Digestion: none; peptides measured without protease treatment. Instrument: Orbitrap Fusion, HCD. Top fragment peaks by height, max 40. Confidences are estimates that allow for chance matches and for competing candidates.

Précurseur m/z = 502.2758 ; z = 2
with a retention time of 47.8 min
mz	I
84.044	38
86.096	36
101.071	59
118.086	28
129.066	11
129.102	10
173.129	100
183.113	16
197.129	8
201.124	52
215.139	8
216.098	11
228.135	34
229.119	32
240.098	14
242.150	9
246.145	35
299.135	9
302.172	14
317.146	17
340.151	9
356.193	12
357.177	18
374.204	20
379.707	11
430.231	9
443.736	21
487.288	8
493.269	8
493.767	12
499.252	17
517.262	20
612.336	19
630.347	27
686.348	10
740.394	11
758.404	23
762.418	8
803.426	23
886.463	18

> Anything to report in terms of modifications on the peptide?
No.

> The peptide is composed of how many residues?
It contains 9 residues.

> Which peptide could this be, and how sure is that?
TVTSQIQQV (almost certain)

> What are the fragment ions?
{"imm(Q-17)": 84.044, "imm(L/I)": 86.096, "imm(Q)": 101.071, "y1": 118.086, "a2": 173.129, "b2-18": 183.113, "b2": 201.124, "int SQ": 216.098, "y2-18": 228.135, "y2-17": 229.119, "int QI": 242.150, "y2": 246.145, "int TSQ-18": 299.135, "b3": 302.172, "int TSQ": 317.146, "y3-18": 356.193, "y3-17": 357.177, "y3": 374.204, "int TSQI": 430.231, "y4": 487.288, "parent-18^2": 493.269, "parent-17^2": 493.767, "b5-18": 499.252, "b5": 517.262, "b6-18": 612.336, "b6": 630.347, "b7-18": 740.394, "b7": 758.404, "y7": 803.426, "b8": 886.463}

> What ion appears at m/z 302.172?
The ion observed at m/z 302.172 is b3. It represents the first 3 residues (TVT), charge 1+.

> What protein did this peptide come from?
Sterol regulatory element-binding protein 1 (SREBF1, P36956), residues 228 to 236.

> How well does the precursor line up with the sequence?
Theory gives m/z 502.2746; the error is then +2.5 ppm.

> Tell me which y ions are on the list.
y1, y2, y3, y4 and y7.